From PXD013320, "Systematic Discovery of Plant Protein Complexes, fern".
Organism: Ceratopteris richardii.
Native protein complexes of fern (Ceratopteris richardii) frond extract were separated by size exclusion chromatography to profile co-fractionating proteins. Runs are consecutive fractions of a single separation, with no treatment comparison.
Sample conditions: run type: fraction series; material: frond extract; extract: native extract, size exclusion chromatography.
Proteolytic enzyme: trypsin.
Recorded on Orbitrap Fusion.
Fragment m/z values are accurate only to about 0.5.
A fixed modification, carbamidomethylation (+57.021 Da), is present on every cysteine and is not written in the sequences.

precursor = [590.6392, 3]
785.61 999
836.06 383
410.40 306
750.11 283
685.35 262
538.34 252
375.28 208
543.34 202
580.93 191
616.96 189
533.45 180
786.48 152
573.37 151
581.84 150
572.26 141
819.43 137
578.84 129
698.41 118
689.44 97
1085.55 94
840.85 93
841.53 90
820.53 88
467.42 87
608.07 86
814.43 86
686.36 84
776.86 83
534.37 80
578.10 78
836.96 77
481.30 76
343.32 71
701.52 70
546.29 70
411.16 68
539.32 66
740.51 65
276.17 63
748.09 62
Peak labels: 276.17 y2 | 375.28 y3 | 538.34 y4 | 685.35 y5 | 343.32 y5++ | 814.43 y6 | 481.30 y7++ | 701.52 y11++ | 750.11 y12++ | 785.61 y13++ | 836.06 y14++ | 1085.55 b10 | 543.34 b10++ | 616.96 b11++ | 698.41 b12++ | 748.09 b13++ | 608.07 b11-H2O++ | 689.44 b12-H2O++ | 539.32 y4 M+1 | 686.36 y5 M+1
Sequence: VTAPHVGFFEFYVTR
Confidence: 99%
Other possibilities: none
Modifications: none
Chemical formula: C86H120N20O21
Theoretical neutral mass: 1768.8937 Da
Share of listed intensity explained: 61%
Cleavages seen: 10 of 14
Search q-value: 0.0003
From protein: Chitin-binding type-4 domain-containing protein (KP509_24G052800, A0A8T2RXV6)
Precursor neutral mass: 1768.896 Da
Order not shown by the fragments: H5-F8, T14-R15